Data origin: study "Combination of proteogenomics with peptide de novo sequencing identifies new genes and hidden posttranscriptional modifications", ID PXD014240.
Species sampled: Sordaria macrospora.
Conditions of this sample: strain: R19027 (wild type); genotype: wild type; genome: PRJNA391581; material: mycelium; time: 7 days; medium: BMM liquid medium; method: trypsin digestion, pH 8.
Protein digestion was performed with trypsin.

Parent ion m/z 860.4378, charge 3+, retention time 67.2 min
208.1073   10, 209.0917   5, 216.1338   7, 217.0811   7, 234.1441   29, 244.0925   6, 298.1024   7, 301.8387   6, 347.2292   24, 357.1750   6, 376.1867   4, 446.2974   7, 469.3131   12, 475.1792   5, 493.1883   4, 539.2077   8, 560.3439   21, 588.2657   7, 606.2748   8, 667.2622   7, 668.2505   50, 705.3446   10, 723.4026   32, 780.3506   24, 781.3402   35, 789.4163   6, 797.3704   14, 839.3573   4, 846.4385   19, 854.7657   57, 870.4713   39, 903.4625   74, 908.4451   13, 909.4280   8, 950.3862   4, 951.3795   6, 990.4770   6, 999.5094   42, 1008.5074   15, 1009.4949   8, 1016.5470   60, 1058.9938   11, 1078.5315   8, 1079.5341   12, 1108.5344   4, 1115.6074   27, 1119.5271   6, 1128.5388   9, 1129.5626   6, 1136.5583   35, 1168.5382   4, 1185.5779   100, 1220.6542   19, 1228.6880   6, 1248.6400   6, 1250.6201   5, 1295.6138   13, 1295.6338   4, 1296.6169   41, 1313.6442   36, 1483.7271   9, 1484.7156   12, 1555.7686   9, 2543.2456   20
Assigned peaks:
b2-H2O	208.1073
b2-NH3	209.0917
y2-H2O	216.1338
SE internal	217.0811
y2	234.1441
EN internal	244.0925
y3	347.2292
NEL internal	357.1750
y4	446.2974
b5-NH3	539.2077
y5	560.3439
b6-H2O	667.2622
b6-NH3	668.2505
y12-NH3^2+	705.3446
y6	723.4026
b7-H2O	780.3506
b7-NH3	781.3402
precursor-NH3^3+	854.7657
y7	870.4713
b8-H2O	908.4451
b8-NH3	909.4280
y8	999.5094
b9-NH3	1008.5074
b19-NH3^2+	1058.9938
b10-NH3	1079.5341
b20-NH3^2+	1108.5344
b11-NH3	1136.5583
y10-NH3	1168.5382
y10	1185.5779
b12-H2O	1248.6400
y11-H2O	1295.6338
y11-NH3	1296.6169
y11	1313.6442
y13	1483.7271
Best match: QPSENELKVAGIQGEEFYNVLSK
Confidence: 99%
Chemical formula: C114H179N29O39; Precursor error: +0.0 ppm; Matched intensity: 65%; Cleavages seen: 10 of 22; Measured neutral mass: 2578.292 Da; Stretches of unproven order: Q1-A10, G11-I12, G14-E15, S22-K23
Probably co-isolated: ETDFLVIGGGSGGIATAR (2+), giving b5 606.2748, y9 789.4163, y10 846.4385, y11 903.4625, y12 1016.5470